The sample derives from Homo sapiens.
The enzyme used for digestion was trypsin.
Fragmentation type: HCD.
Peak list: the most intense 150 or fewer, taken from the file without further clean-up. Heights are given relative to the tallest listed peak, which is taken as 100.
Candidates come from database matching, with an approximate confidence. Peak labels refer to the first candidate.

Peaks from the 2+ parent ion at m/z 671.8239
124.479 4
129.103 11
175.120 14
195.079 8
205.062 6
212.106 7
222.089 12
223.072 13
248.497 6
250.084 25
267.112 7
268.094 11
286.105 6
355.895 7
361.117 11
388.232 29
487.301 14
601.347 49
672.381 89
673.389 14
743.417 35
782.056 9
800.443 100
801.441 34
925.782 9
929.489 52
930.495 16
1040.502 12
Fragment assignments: 175.120 = y1, 268.094 = b2-H2O, 286.105 = b2, 388.232 = y3, 487.301 = y4, 601.347 = y5, 743.417 = y7, 800.443 = y8, 801.441 = y8 13C, 929.489 = y9, 930.495 = y9 13C
Peptide matches:
1. [Acetyl]-ENQEGAANVNVR [99%]
Calculated monoisotopic mass: 1341.6273 Da; Precursor error: +4.4 ppm; Share of listed intensity explained: 59%; Source protein: Spartin (SPART, Q8N0X7); Protein positions: 637-648; Taxon: Homo sapiens